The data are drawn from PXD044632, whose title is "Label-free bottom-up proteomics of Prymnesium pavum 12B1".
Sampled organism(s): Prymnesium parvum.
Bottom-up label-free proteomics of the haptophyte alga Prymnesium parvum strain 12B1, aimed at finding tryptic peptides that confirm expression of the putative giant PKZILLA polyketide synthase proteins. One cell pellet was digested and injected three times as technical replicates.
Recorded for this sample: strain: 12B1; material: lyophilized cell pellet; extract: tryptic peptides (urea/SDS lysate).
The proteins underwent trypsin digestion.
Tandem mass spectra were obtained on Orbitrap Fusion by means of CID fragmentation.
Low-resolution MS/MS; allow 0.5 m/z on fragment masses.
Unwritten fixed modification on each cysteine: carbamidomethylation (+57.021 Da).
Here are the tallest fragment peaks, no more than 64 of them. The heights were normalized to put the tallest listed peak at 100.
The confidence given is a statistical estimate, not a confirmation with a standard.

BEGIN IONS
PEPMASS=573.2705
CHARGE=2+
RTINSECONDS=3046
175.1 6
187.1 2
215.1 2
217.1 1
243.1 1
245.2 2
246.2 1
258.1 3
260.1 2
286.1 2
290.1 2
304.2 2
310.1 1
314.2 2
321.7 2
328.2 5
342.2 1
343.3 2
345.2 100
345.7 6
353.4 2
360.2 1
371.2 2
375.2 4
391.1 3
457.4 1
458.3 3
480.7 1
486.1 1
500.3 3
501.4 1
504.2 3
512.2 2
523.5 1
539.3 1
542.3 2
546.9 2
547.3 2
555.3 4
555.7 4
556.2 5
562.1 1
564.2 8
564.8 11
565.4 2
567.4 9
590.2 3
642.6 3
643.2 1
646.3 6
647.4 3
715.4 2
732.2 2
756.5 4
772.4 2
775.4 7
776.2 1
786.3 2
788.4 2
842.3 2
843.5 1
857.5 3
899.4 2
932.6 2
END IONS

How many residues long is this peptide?
11 amino acid residues.

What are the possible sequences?
ADALEAAEAER
Confidence: 0.99

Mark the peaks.
y(1): 175.1
y(3): 375.2
y(4): 504.2
y(6): 646.3
y(7): 775.4
b(2): 187.1
b(3): 258.1
b(4): 371.2
b(5): 500.3
a(4): 343.3
prec-H2O++: 564.2
b(5) isotope: 501.4
y(6) isotope: 647.4
y(7) isotope: 776.2

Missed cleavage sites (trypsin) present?
It has none.

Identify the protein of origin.
Uncharacterized protein (AB1Y20_009204, A0AB34K4A9), residues 152 to 162.